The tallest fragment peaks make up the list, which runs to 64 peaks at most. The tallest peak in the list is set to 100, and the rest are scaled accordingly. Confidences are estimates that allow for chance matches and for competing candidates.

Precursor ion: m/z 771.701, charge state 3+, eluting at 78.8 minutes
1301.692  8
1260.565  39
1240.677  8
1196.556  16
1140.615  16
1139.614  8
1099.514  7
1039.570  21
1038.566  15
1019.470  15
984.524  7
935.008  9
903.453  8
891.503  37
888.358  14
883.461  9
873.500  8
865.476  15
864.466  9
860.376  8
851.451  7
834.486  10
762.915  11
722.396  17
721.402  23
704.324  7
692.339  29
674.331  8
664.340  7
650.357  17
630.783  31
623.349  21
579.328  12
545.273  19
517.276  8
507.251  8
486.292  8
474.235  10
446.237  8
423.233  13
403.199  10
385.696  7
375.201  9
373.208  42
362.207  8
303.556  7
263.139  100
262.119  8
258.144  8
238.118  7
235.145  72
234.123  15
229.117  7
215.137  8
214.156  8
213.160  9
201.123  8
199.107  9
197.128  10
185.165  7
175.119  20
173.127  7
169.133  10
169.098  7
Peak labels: 373.208 -> y3 +PEK; 486.292 -> y4 +L; 623.349 -> y5 +H; 385.696 -> y6^2+ +M[+15.9949]; 883.461 -> y7 +L; 1260.565 -> y10 +PC[+47.9847]E; 630.783 -> y10^2+; 704.324 -> y11^2+ +F; 263.139 -> b2 +VY; 362.207 -> b3 +V; 1019.470 -> b18^2+; 258.144 -> y2-H2O; 1099.514 -> y9-CH4SO; 1196.556 -> y10-CH4SO; 235.145 -> a2; 403.199 -> internal PTGF; 474.235 -> internal PTGFA; 545.273 -> internal PTGFAA
Best candidate: VYVPTGFAAFPC[+47.9847]ELM[+15.9949]HLPEK
P(correct): 85%
Modified residues: trioxidation on C12 and oxidation on M15
Formula: C106H157N23O31S2
Theoretical neutral mass: 2312.0857 Da
Explained intensity: 45%
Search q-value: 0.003
From protein: Epoxide hydrolase 1 (EPHX1, A0A3Q1M9R4)
Protein positions: 447-466
Organism: Bos taurus
Precursor neutral mass: 2312.081 Da
Residues the ladder does not order: V1-Y2, P4-A9, P11-E13, E19-K20

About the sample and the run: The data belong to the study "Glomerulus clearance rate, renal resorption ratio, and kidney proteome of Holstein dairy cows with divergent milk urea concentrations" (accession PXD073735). The sample material stems from Bos taurus. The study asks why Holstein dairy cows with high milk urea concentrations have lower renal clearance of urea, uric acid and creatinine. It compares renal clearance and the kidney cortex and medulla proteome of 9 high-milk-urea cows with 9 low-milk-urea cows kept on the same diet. Proteins were subjected to digestion with trypsin. The experiment used Q Exactive HF as its mass spectrometer.